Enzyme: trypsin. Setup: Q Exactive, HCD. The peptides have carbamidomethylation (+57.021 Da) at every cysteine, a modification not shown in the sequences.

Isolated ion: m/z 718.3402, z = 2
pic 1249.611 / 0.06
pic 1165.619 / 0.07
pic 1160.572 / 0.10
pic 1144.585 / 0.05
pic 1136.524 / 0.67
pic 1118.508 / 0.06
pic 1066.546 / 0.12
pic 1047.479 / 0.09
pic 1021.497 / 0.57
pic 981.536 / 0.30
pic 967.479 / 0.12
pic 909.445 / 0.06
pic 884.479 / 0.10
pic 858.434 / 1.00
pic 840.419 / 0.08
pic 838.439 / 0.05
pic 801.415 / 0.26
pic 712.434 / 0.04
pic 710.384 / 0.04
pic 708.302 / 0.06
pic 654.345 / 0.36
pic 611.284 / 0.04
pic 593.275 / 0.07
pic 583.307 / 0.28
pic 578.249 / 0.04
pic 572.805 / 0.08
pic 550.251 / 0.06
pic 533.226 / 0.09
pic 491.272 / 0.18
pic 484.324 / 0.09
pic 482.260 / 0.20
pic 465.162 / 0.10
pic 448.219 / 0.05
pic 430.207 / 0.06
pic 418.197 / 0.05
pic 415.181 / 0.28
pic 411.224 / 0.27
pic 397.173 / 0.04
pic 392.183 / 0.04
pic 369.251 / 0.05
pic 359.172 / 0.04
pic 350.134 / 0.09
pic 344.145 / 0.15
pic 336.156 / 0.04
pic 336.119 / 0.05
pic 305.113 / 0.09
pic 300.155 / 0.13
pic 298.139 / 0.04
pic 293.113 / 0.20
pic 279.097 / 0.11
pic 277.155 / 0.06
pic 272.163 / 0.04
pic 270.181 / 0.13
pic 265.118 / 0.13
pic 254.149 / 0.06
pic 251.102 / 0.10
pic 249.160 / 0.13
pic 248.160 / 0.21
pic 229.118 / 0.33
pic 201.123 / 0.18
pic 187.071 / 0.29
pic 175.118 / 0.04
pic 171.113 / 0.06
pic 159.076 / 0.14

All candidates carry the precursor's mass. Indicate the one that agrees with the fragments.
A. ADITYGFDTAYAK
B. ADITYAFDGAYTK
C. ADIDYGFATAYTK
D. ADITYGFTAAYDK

C, which is ADIDYGFATAYTK. Series b and y, matched ions: 4 for A, 7 for B, 14 for C and 4 for D.

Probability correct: 99%
Fragment matches: 248.160 is y2, 411.224 is y3, 482.260 is y4, 583.307 is y5, 654.345 is y6, 801.415 is y7, 858.434 is y8, 1021.497 is y9, 1136.524 is y10, 1249.611 is y11, 187.071 is b2, 300.155 is b3, 415.181 is b4, 578.249 is b5, 840.419 is y8-H2O, 1118.508 is y10-H2O, 397.173 is b4-H2O, 159.076 is a2, 272.163 is a3, 550.251 is a5, 201.123 is internal DI-CO, 229.118 is internal DI, 251.102 is internal DY-CO, 265.118 is internal YT, 279.097 is internal DY, 336.119 is internal DYG, 336.156 is internal TAY, 344.145 is internal DID, 392.183 is internal IDY